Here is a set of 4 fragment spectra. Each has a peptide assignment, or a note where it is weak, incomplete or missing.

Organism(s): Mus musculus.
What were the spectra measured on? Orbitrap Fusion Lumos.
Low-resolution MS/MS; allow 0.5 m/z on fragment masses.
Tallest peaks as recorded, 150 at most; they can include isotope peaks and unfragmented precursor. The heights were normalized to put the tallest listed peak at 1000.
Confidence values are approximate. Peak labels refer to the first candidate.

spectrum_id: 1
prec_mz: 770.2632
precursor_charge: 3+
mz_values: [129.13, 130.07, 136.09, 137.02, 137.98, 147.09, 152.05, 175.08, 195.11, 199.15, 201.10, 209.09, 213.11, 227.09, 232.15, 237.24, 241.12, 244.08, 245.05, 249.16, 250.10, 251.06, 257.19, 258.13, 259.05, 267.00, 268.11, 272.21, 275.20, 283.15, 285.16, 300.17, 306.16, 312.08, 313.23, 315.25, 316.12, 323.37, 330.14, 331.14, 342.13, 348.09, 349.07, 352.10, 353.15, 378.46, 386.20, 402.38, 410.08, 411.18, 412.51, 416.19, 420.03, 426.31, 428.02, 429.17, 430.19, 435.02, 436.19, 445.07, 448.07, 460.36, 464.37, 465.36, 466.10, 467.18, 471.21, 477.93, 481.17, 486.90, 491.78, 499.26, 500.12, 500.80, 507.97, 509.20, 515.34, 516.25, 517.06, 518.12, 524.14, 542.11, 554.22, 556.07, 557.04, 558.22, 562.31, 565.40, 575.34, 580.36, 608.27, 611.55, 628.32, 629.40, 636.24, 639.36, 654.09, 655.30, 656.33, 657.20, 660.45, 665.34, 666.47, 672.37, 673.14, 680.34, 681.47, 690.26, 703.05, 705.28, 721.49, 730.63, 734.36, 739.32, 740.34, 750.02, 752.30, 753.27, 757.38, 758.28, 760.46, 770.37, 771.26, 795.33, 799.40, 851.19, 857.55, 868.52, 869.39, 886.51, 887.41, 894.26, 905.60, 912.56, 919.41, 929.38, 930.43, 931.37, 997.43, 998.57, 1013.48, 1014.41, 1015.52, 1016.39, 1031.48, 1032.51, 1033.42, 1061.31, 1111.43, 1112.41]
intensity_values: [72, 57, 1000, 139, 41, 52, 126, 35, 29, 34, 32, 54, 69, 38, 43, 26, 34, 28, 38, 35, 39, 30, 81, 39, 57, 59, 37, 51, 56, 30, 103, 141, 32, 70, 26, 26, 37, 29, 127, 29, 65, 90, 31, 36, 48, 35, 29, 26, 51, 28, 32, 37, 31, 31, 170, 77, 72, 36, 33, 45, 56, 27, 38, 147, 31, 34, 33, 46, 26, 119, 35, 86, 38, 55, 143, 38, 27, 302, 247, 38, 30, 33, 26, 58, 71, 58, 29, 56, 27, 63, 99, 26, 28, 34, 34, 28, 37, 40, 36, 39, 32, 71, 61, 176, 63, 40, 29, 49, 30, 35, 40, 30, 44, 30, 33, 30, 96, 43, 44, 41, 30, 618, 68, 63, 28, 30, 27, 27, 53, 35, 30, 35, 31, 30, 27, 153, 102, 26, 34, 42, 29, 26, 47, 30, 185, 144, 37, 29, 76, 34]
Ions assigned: immonium Y at 136.09, b2 at 285.16, y4 at 499.26, a2 or y2-18 at 257.19, y2 at 275.20, y1 at 147.09, y8 at 1015.52, y6 at 757.38, y4 iso1 at 500.12, y7 at 886.51, y8 iso1 at 1016.39, y5 at 628.32
Candidate sequences:
#1 HFYS(+79.97)S(+79.97)SES(+79.97)EEEEESHKK (low, 45%)
#2 HFYS(+79.97)SS(+79.97)ES(+79.97)EEEEESHKK (very low, 35%)
#3 HFYS(+79.97)S(+79.97)S(+79.97)ESEEEEESHKK (very low, 10%)
#4 HFYSS(+79.97)S(+79.97)ES(+79.97)EEEEESHKK (very low, 5%)
Neutral mass: 2307.768 Da

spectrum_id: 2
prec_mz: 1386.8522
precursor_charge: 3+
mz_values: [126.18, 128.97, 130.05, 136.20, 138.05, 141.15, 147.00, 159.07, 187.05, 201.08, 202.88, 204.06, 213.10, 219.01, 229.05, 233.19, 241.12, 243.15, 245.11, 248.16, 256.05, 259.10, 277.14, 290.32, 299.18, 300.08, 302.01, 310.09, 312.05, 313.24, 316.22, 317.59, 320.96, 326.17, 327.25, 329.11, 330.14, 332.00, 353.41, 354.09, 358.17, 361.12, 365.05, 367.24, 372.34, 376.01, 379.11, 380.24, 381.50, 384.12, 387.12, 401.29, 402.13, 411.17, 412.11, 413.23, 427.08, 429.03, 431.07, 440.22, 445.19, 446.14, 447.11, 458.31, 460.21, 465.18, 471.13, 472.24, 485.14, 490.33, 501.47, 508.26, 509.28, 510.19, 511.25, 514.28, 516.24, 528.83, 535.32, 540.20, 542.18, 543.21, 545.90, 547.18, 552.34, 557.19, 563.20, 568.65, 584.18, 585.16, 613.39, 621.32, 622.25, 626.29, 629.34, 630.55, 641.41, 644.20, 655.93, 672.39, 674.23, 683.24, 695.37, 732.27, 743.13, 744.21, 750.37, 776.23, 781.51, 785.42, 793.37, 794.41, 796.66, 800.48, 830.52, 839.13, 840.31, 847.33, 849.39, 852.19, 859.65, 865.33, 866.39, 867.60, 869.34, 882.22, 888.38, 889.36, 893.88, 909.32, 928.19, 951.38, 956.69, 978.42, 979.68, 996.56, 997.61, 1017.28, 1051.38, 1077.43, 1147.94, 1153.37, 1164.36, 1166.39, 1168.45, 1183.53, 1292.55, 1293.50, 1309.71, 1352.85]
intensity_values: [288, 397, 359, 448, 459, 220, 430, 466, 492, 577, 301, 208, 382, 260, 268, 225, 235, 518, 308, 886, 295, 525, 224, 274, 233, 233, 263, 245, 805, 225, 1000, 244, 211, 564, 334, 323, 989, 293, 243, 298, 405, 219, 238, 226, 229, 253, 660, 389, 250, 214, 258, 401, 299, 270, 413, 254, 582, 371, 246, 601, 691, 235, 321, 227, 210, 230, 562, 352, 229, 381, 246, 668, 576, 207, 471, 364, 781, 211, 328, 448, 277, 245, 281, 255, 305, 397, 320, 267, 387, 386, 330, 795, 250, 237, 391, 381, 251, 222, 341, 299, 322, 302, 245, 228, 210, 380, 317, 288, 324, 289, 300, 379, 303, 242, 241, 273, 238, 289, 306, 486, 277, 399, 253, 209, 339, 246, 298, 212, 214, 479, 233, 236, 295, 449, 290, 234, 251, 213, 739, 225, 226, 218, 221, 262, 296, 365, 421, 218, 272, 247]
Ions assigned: none made
Candidate sequences: none found
Neutral mass: 4157.535 Da

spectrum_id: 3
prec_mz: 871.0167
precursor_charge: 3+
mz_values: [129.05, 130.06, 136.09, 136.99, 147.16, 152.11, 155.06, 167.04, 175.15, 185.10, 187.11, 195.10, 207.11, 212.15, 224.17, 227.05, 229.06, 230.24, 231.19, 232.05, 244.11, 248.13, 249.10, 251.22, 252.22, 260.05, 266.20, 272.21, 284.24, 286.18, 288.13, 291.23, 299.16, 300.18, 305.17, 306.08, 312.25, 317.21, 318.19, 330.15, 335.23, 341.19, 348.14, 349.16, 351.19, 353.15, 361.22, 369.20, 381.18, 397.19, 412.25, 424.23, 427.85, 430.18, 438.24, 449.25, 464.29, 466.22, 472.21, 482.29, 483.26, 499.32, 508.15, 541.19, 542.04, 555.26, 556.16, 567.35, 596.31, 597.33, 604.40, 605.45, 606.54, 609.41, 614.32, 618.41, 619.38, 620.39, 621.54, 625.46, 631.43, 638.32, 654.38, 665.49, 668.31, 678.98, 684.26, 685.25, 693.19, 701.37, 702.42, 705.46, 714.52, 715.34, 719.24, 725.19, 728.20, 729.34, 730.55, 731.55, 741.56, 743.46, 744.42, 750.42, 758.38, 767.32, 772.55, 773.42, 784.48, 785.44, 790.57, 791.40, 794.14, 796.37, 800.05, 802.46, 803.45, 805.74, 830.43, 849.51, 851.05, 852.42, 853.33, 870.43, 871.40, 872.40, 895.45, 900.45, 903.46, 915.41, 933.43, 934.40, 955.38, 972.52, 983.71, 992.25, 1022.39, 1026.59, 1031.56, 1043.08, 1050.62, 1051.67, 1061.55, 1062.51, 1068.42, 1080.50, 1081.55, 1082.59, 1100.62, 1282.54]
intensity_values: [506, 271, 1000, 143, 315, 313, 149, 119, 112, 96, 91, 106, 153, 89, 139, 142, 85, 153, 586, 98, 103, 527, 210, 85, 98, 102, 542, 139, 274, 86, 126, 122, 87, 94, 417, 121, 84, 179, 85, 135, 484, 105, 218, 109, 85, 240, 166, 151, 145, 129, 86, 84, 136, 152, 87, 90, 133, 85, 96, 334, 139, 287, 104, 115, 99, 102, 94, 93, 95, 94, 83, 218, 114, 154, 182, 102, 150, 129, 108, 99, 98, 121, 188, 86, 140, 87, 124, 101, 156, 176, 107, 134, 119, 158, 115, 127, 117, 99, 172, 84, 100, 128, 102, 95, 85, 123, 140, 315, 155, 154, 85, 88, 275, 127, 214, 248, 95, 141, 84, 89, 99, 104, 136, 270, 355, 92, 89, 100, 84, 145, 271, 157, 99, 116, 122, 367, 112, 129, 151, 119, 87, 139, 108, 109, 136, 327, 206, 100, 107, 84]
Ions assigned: b2 at 266.20, y2 at 248.13, y1-18 at 129.05, b3-18 at 335.23, y1 at 147.16, b3 at 353.15, y3 at 361.22, b13^2 at 668.31, y8-98 at 900.45
Candidate sequences:
#1 KHSPGEIT(+79.97)GPGGHFMT(+79.97)S(+79.97)DSSLTK (very low, 20%)
#2 KHS(+79.97)PGEITGPGGHFMT(+79.97)S(+79.97)DSSLTK (very low, 20%)
#3 KHSPGEIT(+79.97)GPGGHFMT(+79.97)SDSS(+79.97)LTK (very low, 10%)
#4 KHS(+79.97)PGEITGPGGHFMT(+79.97)SDSS(+79.97)LTK (very low, 10%)
Neutral mass: 2610.028 Da

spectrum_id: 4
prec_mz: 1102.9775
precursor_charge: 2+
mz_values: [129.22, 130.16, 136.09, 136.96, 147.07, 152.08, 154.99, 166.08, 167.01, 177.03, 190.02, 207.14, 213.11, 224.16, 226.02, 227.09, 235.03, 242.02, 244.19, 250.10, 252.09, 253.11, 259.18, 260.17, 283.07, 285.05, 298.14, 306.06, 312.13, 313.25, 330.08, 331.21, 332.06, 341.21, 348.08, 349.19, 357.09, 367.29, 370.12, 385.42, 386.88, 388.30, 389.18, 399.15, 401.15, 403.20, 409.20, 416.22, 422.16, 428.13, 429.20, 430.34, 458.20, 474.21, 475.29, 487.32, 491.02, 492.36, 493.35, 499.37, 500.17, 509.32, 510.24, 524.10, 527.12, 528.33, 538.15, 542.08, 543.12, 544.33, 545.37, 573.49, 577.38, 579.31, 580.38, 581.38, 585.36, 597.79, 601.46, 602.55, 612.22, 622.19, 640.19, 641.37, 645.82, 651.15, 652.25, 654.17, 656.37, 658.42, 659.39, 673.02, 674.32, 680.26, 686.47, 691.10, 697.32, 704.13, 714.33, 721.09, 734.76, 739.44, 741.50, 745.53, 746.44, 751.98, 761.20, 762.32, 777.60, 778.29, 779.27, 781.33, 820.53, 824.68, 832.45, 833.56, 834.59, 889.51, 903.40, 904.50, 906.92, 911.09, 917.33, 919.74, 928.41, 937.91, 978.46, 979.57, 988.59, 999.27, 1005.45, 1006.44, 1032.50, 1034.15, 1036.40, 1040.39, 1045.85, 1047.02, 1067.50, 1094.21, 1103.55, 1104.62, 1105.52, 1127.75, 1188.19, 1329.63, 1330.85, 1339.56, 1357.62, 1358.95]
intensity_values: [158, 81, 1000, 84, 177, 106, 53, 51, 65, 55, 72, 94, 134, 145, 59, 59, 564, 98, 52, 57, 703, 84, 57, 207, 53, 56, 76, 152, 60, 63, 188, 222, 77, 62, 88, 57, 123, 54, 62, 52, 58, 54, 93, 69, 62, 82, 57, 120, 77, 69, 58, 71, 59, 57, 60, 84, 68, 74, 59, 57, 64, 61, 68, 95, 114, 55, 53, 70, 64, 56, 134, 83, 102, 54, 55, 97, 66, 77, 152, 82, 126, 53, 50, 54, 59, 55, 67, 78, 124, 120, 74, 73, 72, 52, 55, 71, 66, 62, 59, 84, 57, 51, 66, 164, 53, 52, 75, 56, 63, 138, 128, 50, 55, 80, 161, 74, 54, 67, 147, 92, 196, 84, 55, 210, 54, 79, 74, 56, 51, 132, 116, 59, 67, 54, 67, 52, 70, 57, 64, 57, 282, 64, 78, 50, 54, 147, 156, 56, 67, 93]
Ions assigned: b2 at 252.09, b2-17 at 235.03, y3 at 331.21, y2 at 260.17, y1 at 147.07, y9 at 745.53, y10 at 832.45, y7 at 601.46, y11 at 903.40, y15 at 1329.63, a2 at 224.16, b8-98 at 778.29, y8 at 658.42, b4-17 at 389.18, y11 iso1 at 904.50, y5 at 487.32, y10 iso1 at 833.56, y4 at 430.34, y12 at 1032.50, y3-18 at 313.25, b3 at 349.19, y6 at 544.33, y8-17 at 641.37, y9 iso1 at 746.44
Candidate sequences:
#1 NHPGSDTS(+79.97)PEAEASSGGGGVALK (medium, 65%)
#2 NHPGS(+79.97)DTSPEAEASSGGGGVALK (very low, 15%)
#3 NHPGSDT(+79.97)SPEAEASSGGGGVALK (very low, 15%)
Neutral mass: 2203.940 Da